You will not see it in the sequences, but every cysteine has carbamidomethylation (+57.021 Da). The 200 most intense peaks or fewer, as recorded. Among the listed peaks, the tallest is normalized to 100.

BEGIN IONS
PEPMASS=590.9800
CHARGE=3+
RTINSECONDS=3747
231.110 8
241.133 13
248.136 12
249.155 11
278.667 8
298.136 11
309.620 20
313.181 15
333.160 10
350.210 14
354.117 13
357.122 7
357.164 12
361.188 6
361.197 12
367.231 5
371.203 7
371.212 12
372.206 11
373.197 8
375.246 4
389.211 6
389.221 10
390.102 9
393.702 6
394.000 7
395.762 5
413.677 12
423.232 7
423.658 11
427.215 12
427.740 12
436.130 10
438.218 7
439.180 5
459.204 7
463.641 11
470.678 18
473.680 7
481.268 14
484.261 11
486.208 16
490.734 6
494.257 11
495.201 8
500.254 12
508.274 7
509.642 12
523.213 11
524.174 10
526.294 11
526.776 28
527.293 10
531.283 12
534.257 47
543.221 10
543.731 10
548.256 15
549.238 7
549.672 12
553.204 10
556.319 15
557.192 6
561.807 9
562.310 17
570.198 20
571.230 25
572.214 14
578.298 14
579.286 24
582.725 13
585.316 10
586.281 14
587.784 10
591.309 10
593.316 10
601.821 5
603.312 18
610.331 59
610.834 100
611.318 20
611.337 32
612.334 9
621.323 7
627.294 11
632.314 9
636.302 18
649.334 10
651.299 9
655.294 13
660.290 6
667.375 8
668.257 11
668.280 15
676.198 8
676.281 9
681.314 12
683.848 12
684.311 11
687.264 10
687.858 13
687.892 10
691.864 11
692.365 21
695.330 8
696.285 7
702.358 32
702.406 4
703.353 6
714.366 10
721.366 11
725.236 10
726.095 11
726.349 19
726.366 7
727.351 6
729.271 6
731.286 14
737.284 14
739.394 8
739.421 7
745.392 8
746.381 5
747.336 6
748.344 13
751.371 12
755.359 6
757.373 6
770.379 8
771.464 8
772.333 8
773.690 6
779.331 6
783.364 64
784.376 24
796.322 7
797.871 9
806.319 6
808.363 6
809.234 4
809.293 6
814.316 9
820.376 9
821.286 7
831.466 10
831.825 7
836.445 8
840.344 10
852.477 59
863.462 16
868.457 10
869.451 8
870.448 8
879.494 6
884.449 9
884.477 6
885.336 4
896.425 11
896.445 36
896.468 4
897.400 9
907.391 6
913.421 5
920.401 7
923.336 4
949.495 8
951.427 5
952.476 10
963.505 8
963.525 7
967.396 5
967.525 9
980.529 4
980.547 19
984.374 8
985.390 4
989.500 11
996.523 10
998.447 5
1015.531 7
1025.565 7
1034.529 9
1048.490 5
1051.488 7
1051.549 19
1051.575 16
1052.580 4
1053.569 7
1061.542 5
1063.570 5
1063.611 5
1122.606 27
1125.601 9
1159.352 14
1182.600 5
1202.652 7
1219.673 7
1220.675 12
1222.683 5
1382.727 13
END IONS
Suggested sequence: QFLYPAAQLQHLWR
Posterior probability: 99%
Mods: none | Monoisotopic mass: 1769.9366 Da | Backbone bonds with an ion: 8 of 13 | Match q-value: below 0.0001 | Observed mass: 1769.918 Da | Termini: one end was not made by the enzyme
Marked peaks: y2 at 361.20; y5 at 739.39; y6 at 852.48; y7 at 980.55; y8 at 1051.58; y8++ at 526.29; y9 at 1122.61; y9++ at 561.81; y10 at 1219.67; y10++ at 610.33; y11 at 1382.73; y11++ at 691.86; b3 at 389.22; b5 at 649.33; y7-NH3 at 963.51; y8-NH3 at 1034.53; y10-NH3 at 1202.65; y10-NH3++ at 601.82; b3-H2O at 371.21; b5-NH3 at 632.31; b6-H2O at 702.36; b6-NH3 at 703.35; b9-NH3 at 1015.53; a2 at 248.14; prec-NH3+++ at 585.32; y8 isotope at 1052.58

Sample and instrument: Protease: trypsin. MS used: timsTOF Pro.